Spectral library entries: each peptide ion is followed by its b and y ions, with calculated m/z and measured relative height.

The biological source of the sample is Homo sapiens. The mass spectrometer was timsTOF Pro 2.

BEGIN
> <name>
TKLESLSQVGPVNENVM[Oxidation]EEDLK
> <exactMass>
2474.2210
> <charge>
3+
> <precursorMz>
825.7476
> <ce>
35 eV
Product m/z, Abund, ion
1335.610, 21, y11
1239.694, 21, b12
1236.541, 14, y10
1122.498, 24, y9
1043.573, 22, b10
993.456, 20, y8
986.552, 44, b9
902.425, 60, y16 2+
887.483, 28, b8
879.413, 36, y7
798.915, 39, b15 2+
794.880, 37, y14 2+
780.344, 48, y6
759.425, 40, b7
745.346, 61, y13 2+
741.894, 46, b14 2+
716.835, 37, y12 2+
677.372, 58, b13 2+
672.393, 38, b6
633.309, 62, y5
570.817, 30, b11 2+
559.309, 46, b5
472.277, 56, b4
444.245, 100, b8 2+
375.224, 49, y3
END

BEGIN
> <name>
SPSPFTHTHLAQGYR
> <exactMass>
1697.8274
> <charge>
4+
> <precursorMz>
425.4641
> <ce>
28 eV
Product m/z, Abund, ion
1082.549, 72, y9
945.490, 71, y8
855.400, 37, b8
844.442, 44, y7
714.363, 73, y12 2+
707.383, 71, y6
681.333, 31, b13 2+
665.836, 56, y11 2+
594.299, 100, y5
592.302, 55, y10 2+
541.778, 52, y9 2+
523.262, 43, y4
473.249, 84, y8 2+
395.204, 59, y3
354.195, 48, y6 2+
END

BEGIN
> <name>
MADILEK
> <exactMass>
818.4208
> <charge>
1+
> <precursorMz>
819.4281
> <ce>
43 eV
Product m/z, Abund, ion
673.323, 44, b6
544.280, 49, b5
502.324, 14, y4
431.196, 82, b4
389.239, 80, y3
318.112, 100, b3
END

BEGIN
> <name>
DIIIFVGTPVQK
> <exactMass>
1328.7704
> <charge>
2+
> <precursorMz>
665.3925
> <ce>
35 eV
Product m/z, Abund, ion
988.583, 37, y9
875.499, 46, y8
728.430, 45, y7
629.362, 48, y6
602.355, 66, b5
471.293, 100, y4
455.286, 57, b4
342.202, 74, b3
275.171, 47, y2
END